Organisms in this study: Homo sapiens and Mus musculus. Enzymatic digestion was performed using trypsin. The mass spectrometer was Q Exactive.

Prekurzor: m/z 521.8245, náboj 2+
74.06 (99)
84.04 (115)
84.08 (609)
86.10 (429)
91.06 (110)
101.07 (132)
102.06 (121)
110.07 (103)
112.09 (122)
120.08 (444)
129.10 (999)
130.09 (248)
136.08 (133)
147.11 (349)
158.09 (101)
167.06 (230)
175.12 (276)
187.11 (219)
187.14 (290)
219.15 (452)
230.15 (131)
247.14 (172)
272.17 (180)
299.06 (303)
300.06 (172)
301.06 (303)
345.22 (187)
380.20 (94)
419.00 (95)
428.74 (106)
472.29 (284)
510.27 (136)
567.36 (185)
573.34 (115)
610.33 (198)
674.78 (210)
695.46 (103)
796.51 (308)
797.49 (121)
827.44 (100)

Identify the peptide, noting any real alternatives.
VFTKHGLLK - 99%

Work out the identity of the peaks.
- imm. T, 74.06
- imm. K-NH3, 84.08
- imm. L/I, 86.10
- imm. H, 110.07
- imm. F, 120.08
- y1-H2O, 129.10
- y1-NH3, 130.09
- y1, 147.11
- a2, 219.15
- b2, 247.14
- y8^2, 472.29
- y5, 567.36
- y6, 695.46
- y7, 796.51